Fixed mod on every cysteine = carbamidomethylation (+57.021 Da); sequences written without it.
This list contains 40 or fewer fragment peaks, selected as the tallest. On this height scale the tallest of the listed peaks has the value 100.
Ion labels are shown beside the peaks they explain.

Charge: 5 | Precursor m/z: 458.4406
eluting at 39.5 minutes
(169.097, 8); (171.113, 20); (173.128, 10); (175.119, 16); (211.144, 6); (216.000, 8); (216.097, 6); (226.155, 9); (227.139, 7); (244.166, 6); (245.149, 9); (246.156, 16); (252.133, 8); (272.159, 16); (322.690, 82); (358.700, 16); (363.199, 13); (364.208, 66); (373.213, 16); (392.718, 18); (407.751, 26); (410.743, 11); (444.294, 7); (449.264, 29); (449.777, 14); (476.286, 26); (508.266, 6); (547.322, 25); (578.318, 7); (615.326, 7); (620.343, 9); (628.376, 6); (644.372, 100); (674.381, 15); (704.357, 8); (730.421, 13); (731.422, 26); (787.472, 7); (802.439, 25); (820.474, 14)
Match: no confident match

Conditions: The sample under study is from Mus musculus. Sample conditions: strain: C57BL/6; material: jejunum enterocytes. Digest: trypsin. Fragmentation mode: HCD.